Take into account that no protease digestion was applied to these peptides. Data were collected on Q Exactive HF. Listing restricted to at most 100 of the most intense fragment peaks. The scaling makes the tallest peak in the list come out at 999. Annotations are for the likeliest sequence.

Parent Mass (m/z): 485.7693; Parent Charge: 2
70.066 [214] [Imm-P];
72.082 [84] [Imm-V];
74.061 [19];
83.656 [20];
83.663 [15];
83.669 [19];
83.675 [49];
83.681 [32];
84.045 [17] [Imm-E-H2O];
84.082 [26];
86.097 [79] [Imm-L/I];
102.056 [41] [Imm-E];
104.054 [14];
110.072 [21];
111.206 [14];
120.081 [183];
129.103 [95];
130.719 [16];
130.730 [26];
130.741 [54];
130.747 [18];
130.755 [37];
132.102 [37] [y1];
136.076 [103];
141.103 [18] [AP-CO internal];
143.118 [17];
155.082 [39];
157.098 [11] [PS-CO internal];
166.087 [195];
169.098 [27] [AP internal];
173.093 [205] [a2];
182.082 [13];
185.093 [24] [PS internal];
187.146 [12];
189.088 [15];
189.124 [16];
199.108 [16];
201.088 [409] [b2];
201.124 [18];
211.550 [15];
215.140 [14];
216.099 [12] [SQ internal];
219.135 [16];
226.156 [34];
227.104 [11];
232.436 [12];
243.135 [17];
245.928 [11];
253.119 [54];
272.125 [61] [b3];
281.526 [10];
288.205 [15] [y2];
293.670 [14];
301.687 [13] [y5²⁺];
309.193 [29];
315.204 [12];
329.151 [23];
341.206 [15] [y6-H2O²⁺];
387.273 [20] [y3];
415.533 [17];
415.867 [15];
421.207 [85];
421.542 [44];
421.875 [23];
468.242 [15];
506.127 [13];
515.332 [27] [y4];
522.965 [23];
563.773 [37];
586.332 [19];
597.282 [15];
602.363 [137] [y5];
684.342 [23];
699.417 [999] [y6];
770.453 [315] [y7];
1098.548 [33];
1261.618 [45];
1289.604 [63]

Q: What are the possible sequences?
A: AEAPSQVRL
Estimated probability: 99%

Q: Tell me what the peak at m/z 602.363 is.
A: Peak m/z 602.363 -> y5: the last 5 residues (SQVRL), charge 1+.

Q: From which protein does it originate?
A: Chondroitin sulfate glucuronyltransferase (CHPF2, Q9P2E5), residues 568 to 576.